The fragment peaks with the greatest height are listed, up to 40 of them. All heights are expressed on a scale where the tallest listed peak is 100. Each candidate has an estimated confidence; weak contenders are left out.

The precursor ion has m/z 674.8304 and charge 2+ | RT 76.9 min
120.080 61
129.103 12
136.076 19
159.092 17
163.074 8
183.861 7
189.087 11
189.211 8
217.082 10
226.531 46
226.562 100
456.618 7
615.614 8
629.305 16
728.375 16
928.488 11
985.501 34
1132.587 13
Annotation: 120.080 = Imm-F | 985.501 = y8 | 136.076 = Imm-Y | 629.305 = y4 | 728.375 = y5 | 1132.587 = y9 | 189.087 = a2 | 928.488 = y7 | 217.082 = b2
Hits:
- DTFGSLVQYYR | secure
Modifications: none
Error: +0.2 ppm
Intensity explained: 47%
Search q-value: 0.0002
Measured neutral mass: 1347.646 Da
Residues the ladder does not order: D1-T2, S5-L6, Q8-R11

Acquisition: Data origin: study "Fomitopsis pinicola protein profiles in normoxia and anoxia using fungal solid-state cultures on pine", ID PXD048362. Organism(s): Fomitopsis pinicola. The digestion used trypsin. Mass spectrometer: Orbitrap Exploris 480.